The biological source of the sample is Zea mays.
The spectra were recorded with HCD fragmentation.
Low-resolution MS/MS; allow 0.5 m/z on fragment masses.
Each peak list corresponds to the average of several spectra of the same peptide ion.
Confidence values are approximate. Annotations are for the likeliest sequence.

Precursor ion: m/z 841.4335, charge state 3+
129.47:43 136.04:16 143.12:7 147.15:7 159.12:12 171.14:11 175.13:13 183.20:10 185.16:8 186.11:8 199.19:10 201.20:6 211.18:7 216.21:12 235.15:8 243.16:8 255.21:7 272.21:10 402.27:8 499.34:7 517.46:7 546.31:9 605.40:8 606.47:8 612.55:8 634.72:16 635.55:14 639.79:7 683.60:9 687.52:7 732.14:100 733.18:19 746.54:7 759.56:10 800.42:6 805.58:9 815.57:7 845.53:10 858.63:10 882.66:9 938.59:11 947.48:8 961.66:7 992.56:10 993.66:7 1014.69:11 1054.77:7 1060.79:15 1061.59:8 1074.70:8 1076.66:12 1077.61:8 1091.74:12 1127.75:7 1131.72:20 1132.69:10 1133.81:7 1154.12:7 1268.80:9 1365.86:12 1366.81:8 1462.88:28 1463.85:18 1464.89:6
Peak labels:
m/z 159.12: imm W
m/z 175.13: y1
m/z 199.19: b2-NH3
m/z 216.21: b2
m/z 255.21: y2-NH3
m/z 272.21: y2
m/z 402.27: b3
m/z 517.46: b4
m/z 612.55: y6
m/z 683.60: y13^2
m/z 687.52: b12-H2O^2
m/z 732.14: y14^2
m/z 759.56: y7
m/z 858.63: y8
m/z 882.66: b16^2
m/z 947.48: b8
m/z 1074.70: y10
m/z 1131.72: y11
m/z 1132.69: y11 M+1
m/z 1154.12: y21^2
m/z 1268.80: y12
m/z 1365.86: y13
m/z 1366.81: y13 M+1
m/z 1462.88: y14
m/z 1463.85: y14 M+1
Interpretation: SKWDDMLALPPHGSEVFIGGLPR
Certainty: near certain
Lower-ranked matches: none close
PTMs: none
Calculated mass: 2521.2788 Da